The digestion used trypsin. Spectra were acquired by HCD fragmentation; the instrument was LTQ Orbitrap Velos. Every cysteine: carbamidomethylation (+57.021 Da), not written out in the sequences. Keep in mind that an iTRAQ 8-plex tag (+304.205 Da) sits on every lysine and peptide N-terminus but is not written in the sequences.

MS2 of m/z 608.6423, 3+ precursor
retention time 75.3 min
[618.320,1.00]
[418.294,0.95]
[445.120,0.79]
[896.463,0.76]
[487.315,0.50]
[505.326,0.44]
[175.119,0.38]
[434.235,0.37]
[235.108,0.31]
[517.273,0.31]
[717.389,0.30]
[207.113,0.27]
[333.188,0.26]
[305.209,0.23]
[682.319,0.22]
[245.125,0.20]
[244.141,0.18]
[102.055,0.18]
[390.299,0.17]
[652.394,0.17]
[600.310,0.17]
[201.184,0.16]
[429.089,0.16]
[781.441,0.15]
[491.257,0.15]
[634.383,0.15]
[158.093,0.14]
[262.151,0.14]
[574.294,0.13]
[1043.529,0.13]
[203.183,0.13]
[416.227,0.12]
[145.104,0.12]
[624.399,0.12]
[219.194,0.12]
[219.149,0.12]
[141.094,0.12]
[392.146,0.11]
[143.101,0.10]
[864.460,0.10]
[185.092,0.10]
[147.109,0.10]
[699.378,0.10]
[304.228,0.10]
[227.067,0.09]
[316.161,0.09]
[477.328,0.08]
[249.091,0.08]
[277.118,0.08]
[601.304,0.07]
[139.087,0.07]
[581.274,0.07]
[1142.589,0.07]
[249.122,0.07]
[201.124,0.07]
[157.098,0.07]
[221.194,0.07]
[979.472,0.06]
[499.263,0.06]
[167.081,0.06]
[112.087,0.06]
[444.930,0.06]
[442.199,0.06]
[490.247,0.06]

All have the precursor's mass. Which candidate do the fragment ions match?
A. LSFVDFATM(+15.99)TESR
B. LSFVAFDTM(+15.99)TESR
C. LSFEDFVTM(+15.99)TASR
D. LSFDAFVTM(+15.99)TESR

It is C, LSFEDFVTM(+15.99)TASR. Matches (b and y ions) = 5 for A, 5 for B, 13 for C and 5 for D.

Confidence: confident
Matched peaks: 102.055: immonium E, 112.087: immonium R-NH3, 158.093: y1-NH3, 175.119: y1, 201.124: internal-VT, 207.113: internal-SF-CO, 235.108: internal-SF, 244.141: y2-H2O, 245.125: y2-NH3, 249.091: internal-TM(+15.99), 249.122: internal-FE-CO, 262.151: y2, 277.118: internal-FE, 305.209: whole tag, 316.161: y3-NH3, 333.188: y3, 390.299: a1, 392.146: internal-FED, 416.227: y4-H2O, 418.294: b1, 434.235: y4, 477.328: a2, 487.315: b2-H2O, 505.326: b2, 517.273: y5-CH4SO, 581.274: y5, 618.320: y6-CH4SO, 624.399: a3, 634.383: b3-H2O, 652.394: b3, 682.319: y6, 717.389: y7-CH4SO, 781.441: b4, 864.460: y8-CH4SO, 896.463: b5, 979.472: y9-CH4SO, 1043.529: b6, 1142.589: b7